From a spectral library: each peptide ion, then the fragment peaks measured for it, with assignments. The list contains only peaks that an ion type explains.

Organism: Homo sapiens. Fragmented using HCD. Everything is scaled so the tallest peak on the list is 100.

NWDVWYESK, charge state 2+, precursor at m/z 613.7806
273.137 = 100 "a2" / 136.077 = 100 "imm Y" / 926.430 = 96 "y7" / 159.092 = 66 "imm W" / 712.336 = 66 "y5" / 129.103 = 54 "y1-H2O" / 811.411 = 47 "y6" / 234.147 = 40 "y2" / 147.114 = 31 "y1" / 345.180 = 29 "y3-H2O" /
284.105 = 28 "b2-NH3" / 301.132 = 18 "b2" / 526.255 = 17 "y4" / 130.088 = 16 "y1-NH3" / 416.158 = 14 "b3"
Conf.: 99%

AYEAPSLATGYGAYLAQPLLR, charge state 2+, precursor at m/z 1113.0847
1422.778 = 100 "y13" / 1321.727 = 96 "y12" / 1493.812 = 96 "y14" / 1790.981 = 86 "y17" / 1101.643 = 83 "y10" / 207.113 = 75 "a2" / 498.340 = 58 "y4" / 235.108 = 54 "b2" / 364.150 = 46 "b3" / 1264.708 = 38 "y11" /
697.437 = 29 "y6" / 810.520 = 29 "y7" / 973.583 = 26 "y8" / 298.176 = 25 "int. PSL" / 280.165 = 24 "int. PSL-H2O" / 369.213 = 21 "int. APSL" / 1044.626 = 18 "y9" / 1693.938 = 18 "y16" / 626.395 = 18 "y5" / 175.119 = 17 "y1" /
167.082 = 16 "int. PS-H2O" / 481.315 = 16 "y4-NH3" / 185.093 = 16 "int. PS" / 1606.891 = 16 "y15" / 435.186 = 9 "b4" / 293.115 = 5 "int. YE" / 238.119 = 5 "int. APS-H2O" / 256.130 = 5 "int. APS" / 169.098 = 5 "int. AP" / 1475.796 = 4 "y14-H2O" /
349.154 = 4 "int. GYGA" / 1773.952 = 4 "y17-NH3" / 732.361 = 4 "b7" / 288.204 = 4 "y2"
Conf.: 99%

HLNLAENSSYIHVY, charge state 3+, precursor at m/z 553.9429
478.278 = 100 "b4" / 549.316 = 85 "b5" / 678.358 = 69 "b6" / 781.388 = 46 "y6" / 418.209 = 44 "y3" / 694.357 = 43 "y5" / 531.294 = 35 "y4" / 251.150 = 34 "b2" / 365.194 = 30 "b3" / 110.072 = 26 "imm H" /
868.422 = 25 "y7" / 792.400 = 24 "b7" / 136.076 = 24 "imm Y" / 440.220 = 22 "b8^2+" / 275.161 = 18 "b5^2+" / 982.463 = 17 "y8" / 548.271 = 16 "p-NH3^3+" / 414.214 = 15 "int. YIH" / 237.135 = 14 "int. HV" / 347.183 = 14 "b3-H2O" /
431.214 = 13 "b8-H2O^2+" / 501.246 = 13 "int. SYIH" / 513.283 = 12 "y4-H2O" / 1094.489 = 12 "y9-NH3" / 226.083 = 12 "int. EN-H2O" / 350.219 = 12 "int. IHV" / 244.093 = 11 "int. EN" / 965.447 = 11 "y8-NH3" / 547.940 = 11 "p-H2O^3+" / 482.731 = 10 "y8-H2O^2+" /
182.081 = 10 "y1" / 521.321 = 10 "a5" / 483.226 = 9 "y8-NH3^2+" / 1111.508 = 9 "y9" / 450.282 = 8 "a4" / 339.682 = 8 "b6^2+" / 948.451 = 8 "b9-H2O"
Conf.: 99%